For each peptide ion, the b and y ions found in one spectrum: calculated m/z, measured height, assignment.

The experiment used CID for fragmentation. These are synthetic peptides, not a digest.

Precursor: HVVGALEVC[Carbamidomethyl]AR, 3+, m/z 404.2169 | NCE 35
MZ 119.071, relInt 1, ion b2^2
MZ 175.119, relInt 20, ion y1
MZ 197.116, relInt 4, ion b4^2
MZ 203.597, relInt 11, ion y3^2
MZ 237.135, relInt 1, ion b2
MZ 246.156, relInt 19, ion y2
MZ 253.131, relInt 48, ion y4^2
MZ 289.176, relInt 38, ion b6^2
MZ 317.652, relInt 23, ion y5^2
MZ 353.698, relInt 100, ion b7^2
MZ 374.195, relInt 17, ion y6^2
MZ 393.224, relInt 3, ion b4
MZ 403.232, relInt 1, ion b8^2
MZ 406.187, relInt 1, ion y3
MZ 438.224, relInt 1, ion y8^2
MZ 464.262, relInt 65, ion b5
MZ 483.247, relInt 22, ion b9^2
MZ 487.758, relInt 1, ion y9^2
MZ 505.255, relInt 82, ion y4
MZ 518.766, relInt 8, ion b10^2
MZ 537.292, relInt 1, ion y10^2
MZ 577.346, relInt 40, ion b6
MZ 634.298, relInt 34, ion y5
MZ 706.388, relInt 68, ion b7
MZ 805.457, relInt 3, ion b8

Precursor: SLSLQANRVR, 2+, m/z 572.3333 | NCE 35
MZ 175.119, relInt 49, ion y1
MZ 201.123, relInt 48, ion b2
MZ 274.187, relInt 32, ion y2
MZ 288.155, relInt 46, ion b3
MZ 308.188, relInt 5, ion y5^2
MZ 372.217, relInt 13, ion y6^2
MZ 401.239, relInt 8, ion b4
MZ 428.759, relInt 34, ion y7^2
MZ 430.288, relInt 11, ion y3
MZ 435.743, relInt 7, ion b8^2
MZ 472.275, relInt 80, ion y8^2
MZ 485.277, relInt 7, ion b9^2
MZ 528.817, relInt 28, ion y9^2
MZ 529.298, relInt 14, ion b5
MZ 544.331, relInt 22, ion y4
MZ 600.335, relInt 6, ion b6
MZ 615.369, relInt 35, ion y5
MZ 714.378, relInt 2, ion b7
MZ 743.427, relInt 28, ion y6
MZ 856.511, relInt 9, ion y7
MZ 870.479, relInt 81, ion b8
MZ 943.543, relInt 16, ion y8
MZ 969.548, relInt 100, ion b9

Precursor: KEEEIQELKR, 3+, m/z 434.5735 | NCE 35
MZ 152.111, relInt 1, ion y2^2
MZ 175.119, relInt 10, ion y1
MZ 208.653, relInt 13, ion y3^2
MZ 258.145, relInt 5, ion b2
MZ 273.174, relInt 1, ion y4^2
MZ 303.214, relInt 14, ion y2
MZ 315.161, relInt 2, ion b5^2
MZ 337.203, relInt 7, ion y5^2
MZ 379.190, relInt 2, ion b6^2
MZ 387.187, relInt 2, ion b3
MZ 393.745, relInt 33, ion y6^2
MZ 416.298, relInt 23, ion y3
MZ 443.711, relInt 1, ion b7^2
MZ 458.267, relInt 13, ion y7^2
MZ 500.253, relInt 5, ion b8^2
MZ 516.230, relInt 13, ion b4
MZ 522.788, relInt 58, ion y8^2
MZ 545.341, relInt 38, ion y4
MZ 564.301, relInt 1, ion b9^2
MZ 587.309, relInt 100, ion y9^2
MZ 629.314, relInt 17, ion b5
MZ 673.399, relInt 15, ion y5
MZ 757.373, relInt 3, ion b6
MZ 786.483, relInt 3, ion y6
MZ 886.415, relInt 4, ion b7
MZ 915.526, relInt 2, ion y7
MZ 999.499, relInt 1, ion b8
MZ 1127.594, relInt 1, ion b9

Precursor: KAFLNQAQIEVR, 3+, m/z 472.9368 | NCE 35
MZ 175.119, relInt 4, ion y1
MZ 200.139, relInt 6, ion b2
MZ 202.119, relInt 1, ion y3^2
MZ 258.661, relInt 13, ion y4^2
MZ 274.187, relInt 11, ion y2
MZ 287.671, relInt 2, ion b5^2
MZ 322.690, relInt 11, ion y5^2
MZ 347.208, relInt 7, ion b3
MZ 351.700, relInt 28, ion b6^2
MZ 358.208, relInt 10, ion y6^2
MZ 387.219, relInt 55, ion b7^2
MZ 403.230, relInt 54, ion y3
MZ 422.238, relInt 5, ion y7^2
MZ 451.248, relInt 88, ion b8^2
MZ 460.292, relInt 20, ion b4
MZ 479.259, relInt 1, ion y8^2
MZ 507.790, relInt 26, ion b9^2
MZ 516.314, relInt 100, ion y4
MZ 535.801, relInt 5, ion y9^2
MZ 572.311, relInt 5, ion b10^2
MZ 574.335, relInt 8, ion b5
MZ 609.336, relInt 5, ion y10^2
MZ 621.846, relInt 2, ion b11^2
MZ 644.373, relInt 80, ion y5
MZ 702.393, relInt 28, ion b6
MZ 715.410, relInt 11, ion y6
MZ 773.430, relInt 17, ion b7
MZ 843.468, relInt 1, ion y7
MZ 901.489, relInt 11, ion b8
MZ 957.511, relInt 1, ion y8
MZ 1014.573, relInt 1, ion b9
MZ 1143.616, relInt 1, ion b10

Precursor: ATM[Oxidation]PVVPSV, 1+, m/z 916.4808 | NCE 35
MZ 302.171, relInt 4, ion y3
MZ 320.127, relInt 2, ion b3
MZ 401.239, relInt 5, ion y4
MZ 417.180, relInt 1, ion b4
MZ 500.308, relInt 1, ion y5
MZ 516.249, relInt 6, ion b5
MZ 597.361, relInt 70, ion y6
MZ 615.317, relInt 100, ion b6
MZ 712.370, relInt 2, ion b7
MZ 744.396, relInt 3, ion y7
MZ 799.402, relInt 5, ion b8
MZ 845.444, relInt 1, ion y8

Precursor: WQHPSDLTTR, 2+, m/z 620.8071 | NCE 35
MZ 175.119, relInt 1, ion y1
MZ 276.167, relInt 1, ion y2
MZ 303.166, relInt 1, ion y5^2
MZ 315.145, relInt 13, ion b2
MZ 376.162, relInt 1, ion b6^2
MZ 377.214, relInt 3, ion y3
MZ 395.209, relInt 6, ion y7^2
MZ 452.204, relInt 48, ion b3
MZ 463.738, relInt 100, ion y8^2
MZ 483.227, relInt 1, ion b8^2
MZ 490.298, relInt 15, ion y4
MZ 527.767, relInt 3, ion y9^2
MZ 533.751, relInt 2, ion b9^2
MZ 549.257, relInt 3, ion b4
MZ 605.325, relInt 5, ion y5
MZ 636.289, relInt 1, ion b5
MZ 692.357, relInt 7, ion y6
MZ 751.316, relInt 9, ion b6
MZ 789.410, relInt 98, ion y7
MZ 864.400, relInt 2, ion b7
MZ 926.469, relInt 63, ion y8
MZ 965.448, relInt 1, ion b8
MZ 1054.528, relInt 1, ion y9
MZ 1066.495, relInt 2, ion b9

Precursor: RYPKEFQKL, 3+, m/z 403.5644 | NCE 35
MZ 132.102, relInt 15, ion y1
MZ 209.116, relInt 2, ion b3^2
MZ 260.197, relInt 23, ion y2
MZ 268.166, relInt 3, ion y4^2
MZ 273.163, relInt 20, ion b4^2
MZ 320.172, relInt 68, ion b2
MZ 332.687, relInt 3, ion y5^2
MZ 337.685, relInt 42, ion b5^2
MZ 388.255, relInt 41, ion y3
MZ 396.734, relInt 24, ion y6^2
MZ 411.219, relInt 8, ion b6^2
MZ 417.224, relInt 12, ion b3
MZ 445.261, relInt 5, ion y7^2
MZ 475.248, relInt 15, ion b7^2
MZ 526.792, relInt 3, ion y8^2
MZ 535.324, relInt 37, ion y4
MZ 539.296, relInt 100, ion b8^2
MZ 545.319, relInt 52, ion b4
MZ 664.366, relInt 26, ion y5
MZ 674.362, relInt 7, ion b5
MZ 792.461, relInt 1, ion y6
MZ 821.430, relInt 2, ion b6
MZ 889.514, relInt 1, ion y7
MZ 949.489, relInt 5, ion b7

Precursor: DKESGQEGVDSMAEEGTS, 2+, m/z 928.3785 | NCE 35
MZ 264.119, relInt 1, ion y3
MZ 373.172, relInt 4, ion b3
MZ 393.162, relInt 5, ion y4
MZ 460.204, relInt 5, ion b4
MZ 517.225, relInt 3, ion b5
MZ 522.204, relInt 8, ion y5
MZ 523.225, relInt 2, ion b10^2
MZ 593.241, relInt 12, ion y6
MZ 632.262, relInt 2, ion b12^2
MZ 645.284, relInt 16, ion b6
MZ 667.780, relInt 3, ion b13^2
MZ 724.282, relInt 10, ion y7
MZ 732.301, relInt 6, ion b14^2
MZ 774.326, relInt 30, ion b7
MZ 796.823, relInt 30, ion b15^2
MZ 811.314, relInt 20, ion y8
MZ 825.333, relInt 25, ion b16^2
MZ 831.348, relInt 8, ion b8
MZ 870.865, relInt 24, ion y17^2
MZ 875.857, relInt 100, ion b17^2
MZ 930.416, relInt 5, ion b9
MZ 1025.409, relInt 5, ion y10
MZ 1045.443, relInt 31, ion b10
MZ 1082.431, relInt 17, ion y11
MZ 1132.475, relInt 11, ion b11
MZ 1211.473, relInt 14, ion y12
MZ 1263.516, relInt 34, ion b12
MZ 1334.553, relInt 33, ion b13
MZ 1339.532, relInt 3, ion y13
MZ 1396.553, relInt 5, ion y14
MZ 1463.595, relInt 31, ion b14
MZ 1483.585, relInt 4, ion y15
MZ 1592.638, relInt 12, ion b15
MZ 1612.628, relInt 4, ion y16
MZ 1649.660, relInt 5, ion b16

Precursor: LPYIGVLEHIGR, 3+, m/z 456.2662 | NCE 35
MZ 173.116, relInt 1, ion y3^2
MZ 175.119, relInt 1, ion y1
MZ 211.144, relInt 10, ion b2
MZ 232.140, relInt 5, ion y2
MZ 241.645, relInt 5, ion y4^2
MZ 306.167, relInt 1, ion y5^2
MZ 345.224, relInt 7, ion y3
MZ 362.709, relInt 6, ion y6^2
MZ 374.207, relInt 9, ion b3
MZ 412.243, relInt 2, ion y7^2
MZ 440.754, relInt 46, ion y8^2
MZ 482.283, relInt 8, ion y4
MZ 487.292, relInt 4, ion b4
MZ 497.296, relInt 29, ion y9^2
MZ 511.787, relInt 8, ion b9^2
MZ 544.313, relInt 1, ion b5
MZ 568.329, relInt 2, ion b10^2
MZ 578.827, relInt 72, ion y10^2
MZ 596.840, relInt 1, ion b11^2
MZ 611.326, relInt 6, ion y5
MZ 627.354, relInt 100, ion y11^2
MZ 643.381, relInt 4, ion b6
MZ 724.410, relInt 6, ion y6
MZ 756.465, relInt 1, ion b7
MZ 823.478, relInt 1, ion y7
MZ 880.500, relInt 6, ion y8
MZ 885.508, relInt 2, ion b8
MZ 993.584, relInt 1, ion y9
MZ 1022.567, relInt 1, ion b9
MZ 1156.647, relInt 1, ion y10

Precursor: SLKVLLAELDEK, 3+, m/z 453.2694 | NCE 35
MZ 147.113, relInt 3, ion y1
MZ 165.113, relInt 1, ion b3^2
MZ 201.123, relInt 25, ion b2
MZ 252.637, relInt 6, ion y4^2
MZ 271.189, relInt 4, ion b5^2
MZ 276.155, relInt 25, ion y2
MZ 317.158, relInt 14, ion y5^2
MZ 327.731, relInt 57, ion b6^2
MZ 329.218, relInt 5, ion b3
MZ 352.677, relInt 84, ion y6^2
MZ 363.250, relInt 98, ion b7^2
MZ 391.182, relInt 47, ion y3
MZ 409.219, relInt 23, ion y7^2
MZ 427.771, relInt 83, ion b8^2
MZ 428.287, relInt 83, ion b4
MZ 465.761, relInt 1, ion y8^2
MZ 484.313, relInt 34, ion b9^2
MZ 504.266, relInt 92, ion y4
MZ 515.295, relInt 2, ion y9^2
MZ 541.371, relInt 66, ion b5
MZ 541.826, relInt 66, ion b10^2
MZ 579.342, relInt 92, ion y10^2
MZ 606.348, relInt 6, ion b11^2
MZ 633.309, relInt 100, ion y5
MZ 635.884, relInt 6, ion y11^2
MZ 654.455, relInt 89, ion b6
MZ 704.346, relInt 89, ion y6
MZ 725.492, relInt 31, ion b7
MZ 817.430, relInt 5, ion y7
MZ 854.535, relInt 18, ion b8
MZ 967.619, relInt 1, ion b9
MZ 1029.583, relInt 1, ion y9

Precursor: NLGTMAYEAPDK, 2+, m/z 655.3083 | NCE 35
MZ 228.134, relInt 17, ion b2
MZ 262.140, relInt 2, ion y2
MZ 285.156, relInt 5, ion b3
MZ 359.193, relInt 25, ion y3
MZ 361.671, relInt 1, ion y6^2
MZ 386.203, relInt 11, ion b4
MZ 397.190, relInt 1, ion y7^2
MZ 430.230, relInt 30, ion y4
MZ 462.710, relInt 1, ion y8^2
MZ 513.234, relInt 1, ion y9^2
MZ 517.244, relInt 6, ion b5
MZ 541.745, relInt 2, ion y10^2
MZ 559.272, relInt 14, ion y5
MZ 588.281, relInt 8, ion b6
MZ 598.287, relInt 8, ion y11^2
MZ 722.336, relInt 32, ion y6
MZ 751.344, relInt 4, ion b7
MZ 793.373, relInt 36, ion y7
MZ 880.387, relInt 13, ion b8
MZ 924.413, relInt 40, ion y8
MZ 951.424, relInt 16, ion b9
MZ 1025.461, relInt 17, ion y9
MZ 1048.477, relInt 1, ion b10
MZ 1082.482, relInt 100, ion y10
MZ 1163.504, relInt 2, ion b11
MZ 1195.566, relInt 1, ion y11

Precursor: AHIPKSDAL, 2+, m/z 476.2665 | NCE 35
MZ 203.139, relInt 1, ion y2
MZ 209.103, relInt 49, ion b2
MZ 210.124, relInt 3, ion b4^2
MZ 267.150, relInt 1, ion y5^2
MZ 274.171, relInt 1, ion b5^2
MZ 317.687, relInt 1, ion b6^2
MZ 318.166, relInt 1, ion y3
MZ 322.187, relInt 74, ion b3
MZ 372.219, relInt 1, ion y7^2
MZ 375.201, relInt 3, ion b7^2
MZ 405.198, relInt 1, ion y4
MZ 410.719, relInt 14, ion b8^2
MZ 419.240, relInt 4, ion b4
MZ 440.748, relInt 10, ion y8^2
MZ 533.293, relInt 1, ion y5
MZ 547.335, relInt 1, ion b5
MZ 630.346, relInt 100, ion y6
MZ 634.367, relInt 1, ion b6
MZ 743.430, relInt 42, ion y7
MZ 749.394, relInt 3, ion b7
MZ 820.431, relInt 3, ion b8
MZ 880.489, relInt 1, ion y8